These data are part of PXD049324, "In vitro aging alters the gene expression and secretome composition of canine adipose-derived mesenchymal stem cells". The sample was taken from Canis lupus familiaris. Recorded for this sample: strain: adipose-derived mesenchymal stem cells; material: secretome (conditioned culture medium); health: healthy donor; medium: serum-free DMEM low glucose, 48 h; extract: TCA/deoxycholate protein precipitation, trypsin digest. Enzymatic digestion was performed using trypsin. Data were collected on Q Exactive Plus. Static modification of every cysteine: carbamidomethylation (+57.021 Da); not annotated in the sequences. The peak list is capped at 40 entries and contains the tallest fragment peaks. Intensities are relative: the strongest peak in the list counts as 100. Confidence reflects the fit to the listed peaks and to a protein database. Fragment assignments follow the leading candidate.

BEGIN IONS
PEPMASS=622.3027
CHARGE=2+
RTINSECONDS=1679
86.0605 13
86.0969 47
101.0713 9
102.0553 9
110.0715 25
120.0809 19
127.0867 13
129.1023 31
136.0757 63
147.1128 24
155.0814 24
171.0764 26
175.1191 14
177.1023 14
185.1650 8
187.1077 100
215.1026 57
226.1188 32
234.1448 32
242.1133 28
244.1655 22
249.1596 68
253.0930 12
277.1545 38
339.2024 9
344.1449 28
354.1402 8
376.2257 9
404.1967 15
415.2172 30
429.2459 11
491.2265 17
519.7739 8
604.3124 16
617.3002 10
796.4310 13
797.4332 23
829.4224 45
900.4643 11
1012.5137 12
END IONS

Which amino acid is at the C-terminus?
Lysine, i.e. K.

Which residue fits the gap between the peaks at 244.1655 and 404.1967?
Difference 160.0312, in line with cysteine (C) with carbamidomethylation (residue mass 160.0306).

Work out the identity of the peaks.
- 147.1128: y1
- 244.1655: y2
- 404.1967: y3
- 491.2265: y4
- 604.3124: y5
- 829.4224: y7
- 415.2172: y7(2+)
- 900.4643: y8
- 215.1026: b2
- 344.1449: b3
- 129.1023: y1-18
- 187.1077: a2
- 226.1188: PQ internal
- 339.2024: PQI internal
- 86.0969: L/I immonium
- 101.0713: Q immonium
- 102.0553: E immonium

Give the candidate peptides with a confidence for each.
DVEAPQISCPK
Confidence: near certain

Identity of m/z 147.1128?
The ion observed at m/z 147.1128 is y1. It represents the last residue (K), charge 1+.

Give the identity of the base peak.
Ion a2 is the peak at m/z 187.1077: the first 2 residues (DV), charge 1+, minus CO.

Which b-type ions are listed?
b2 and b3.